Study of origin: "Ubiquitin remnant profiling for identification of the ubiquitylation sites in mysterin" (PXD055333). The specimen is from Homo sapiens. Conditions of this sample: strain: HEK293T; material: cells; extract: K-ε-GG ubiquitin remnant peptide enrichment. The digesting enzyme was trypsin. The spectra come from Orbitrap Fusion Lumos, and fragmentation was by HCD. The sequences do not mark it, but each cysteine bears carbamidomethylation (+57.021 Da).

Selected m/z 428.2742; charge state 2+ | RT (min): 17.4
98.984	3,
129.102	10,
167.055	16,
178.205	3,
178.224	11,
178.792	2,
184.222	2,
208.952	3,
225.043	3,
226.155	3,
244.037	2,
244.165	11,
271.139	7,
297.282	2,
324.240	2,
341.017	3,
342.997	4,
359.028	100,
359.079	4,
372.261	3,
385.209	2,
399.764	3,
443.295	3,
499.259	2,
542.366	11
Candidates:
1. AK[GG]VAKPK (fairly high, 90%)
Elemental formula: C38H70N12O10 | Monoisotopic mass: 854.5338 Da | Precursor mass error: +0.1 ppm | Bond coverage: 4 of 6 | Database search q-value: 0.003 | From protein: Histone H1.2 (H1-2, P16403) | Position in protein: 177-183 | Observed mass: 854.534 Da
Ions assigned: y1-H2O+ = 129.102, y2-H2O+ = 226.155, y2+ = 244.165, y3+ = 372.261, y4+ = 443.295, y5+ = 542.366